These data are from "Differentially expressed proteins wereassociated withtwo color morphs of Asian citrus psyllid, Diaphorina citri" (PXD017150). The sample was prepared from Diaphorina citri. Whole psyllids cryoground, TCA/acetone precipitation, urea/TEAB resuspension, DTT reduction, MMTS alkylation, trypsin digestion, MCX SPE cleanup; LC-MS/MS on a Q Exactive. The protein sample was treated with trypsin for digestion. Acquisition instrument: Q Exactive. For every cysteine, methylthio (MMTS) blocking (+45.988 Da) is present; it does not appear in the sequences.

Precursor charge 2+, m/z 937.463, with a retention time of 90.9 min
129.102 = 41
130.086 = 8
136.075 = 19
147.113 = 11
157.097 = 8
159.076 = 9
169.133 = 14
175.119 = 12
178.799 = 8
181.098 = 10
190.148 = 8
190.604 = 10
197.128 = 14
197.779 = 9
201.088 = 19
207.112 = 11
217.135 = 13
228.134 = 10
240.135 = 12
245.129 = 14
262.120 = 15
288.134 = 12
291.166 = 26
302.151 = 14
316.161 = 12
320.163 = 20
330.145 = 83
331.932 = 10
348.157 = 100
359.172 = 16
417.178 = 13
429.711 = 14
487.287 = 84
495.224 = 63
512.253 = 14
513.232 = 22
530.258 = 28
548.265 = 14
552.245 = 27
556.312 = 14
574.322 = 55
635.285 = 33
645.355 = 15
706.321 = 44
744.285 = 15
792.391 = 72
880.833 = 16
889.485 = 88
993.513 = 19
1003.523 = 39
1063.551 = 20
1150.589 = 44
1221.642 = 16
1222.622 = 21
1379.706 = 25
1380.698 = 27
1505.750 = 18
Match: (+42.01)-ASFFGTAFNPFASPVGSK 99%
Modifications: acetylation on the N-terminus
Calculated monoisotopic mass: 1872.9046 Da
Intensity explained: 69%
Bonds covered: 13 of 17
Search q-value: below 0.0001
Taxon: Diaphorina citri
Neutral mass: 1872.911 Da
Stretches of unproven order: A1-S2, P10-F11, P14-V15, G16-S17
Ion assignments: y1-H2O (129.102), y1-NH3 (130.086), y1 (147.113), VG internal (157.097), GT internal (159.076), PV-CO internal (169.133), PV internal (197.128), b2 (201.088), PF-CO internal (217.135), PF internal (245.129), FN internal (262.120), y3 (291.166), a3 (320.163), b3-H2O (330.145), b3 (348.157), FNP internal (359.172), y5 (487.287), b4 (495.224), b5 (552.245), y6-H2O (556.312), y6 (574.322), b6-H2O (635.285), y7 (645.355), b7-H2O (706.321), y9 (889.485), y10 (1003.523), y11 (1150.589), y12 (1221.642), y14 (1379.706), y14+i (1380.698)